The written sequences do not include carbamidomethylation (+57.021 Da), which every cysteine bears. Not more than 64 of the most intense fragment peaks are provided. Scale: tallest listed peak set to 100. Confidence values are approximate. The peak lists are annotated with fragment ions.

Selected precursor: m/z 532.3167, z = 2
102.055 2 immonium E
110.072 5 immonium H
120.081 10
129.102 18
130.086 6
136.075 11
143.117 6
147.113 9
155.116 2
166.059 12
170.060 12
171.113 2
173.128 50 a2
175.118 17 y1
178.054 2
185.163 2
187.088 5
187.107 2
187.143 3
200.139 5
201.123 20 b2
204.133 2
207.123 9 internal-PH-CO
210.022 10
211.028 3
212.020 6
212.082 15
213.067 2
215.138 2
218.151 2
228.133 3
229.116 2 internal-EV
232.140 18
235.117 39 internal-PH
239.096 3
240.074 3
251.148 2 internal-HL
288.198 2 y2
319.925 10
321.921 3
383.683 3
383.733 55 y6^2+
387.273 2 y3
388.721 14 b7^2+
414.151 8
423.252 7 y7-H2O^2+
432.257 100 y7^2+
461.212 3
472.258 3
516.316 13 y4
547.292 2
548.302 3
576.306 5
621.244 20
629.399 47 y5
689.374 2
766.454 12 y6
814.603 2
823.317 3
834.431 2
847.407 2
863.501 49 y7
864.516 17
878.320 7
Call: SIPHLEVIR (0.99)
Modified residues: none
Formula: C48H82N14O13
Theoretical neutral mass: 1062.6186 Da
Precursor mass error: +0.3 ppm
Share of listed intensity explained: 62%
Backbone bonds with an ion: 7 of 8
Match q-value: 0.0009

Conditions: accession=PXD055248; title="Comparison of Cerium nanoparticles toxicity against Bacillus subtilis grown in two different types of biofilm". The sample was sourced from Bacillus subtilis. Recorded for this sample: strain: NCIB3610. The digestion used trypsin. Spectrometer: Q Exactive.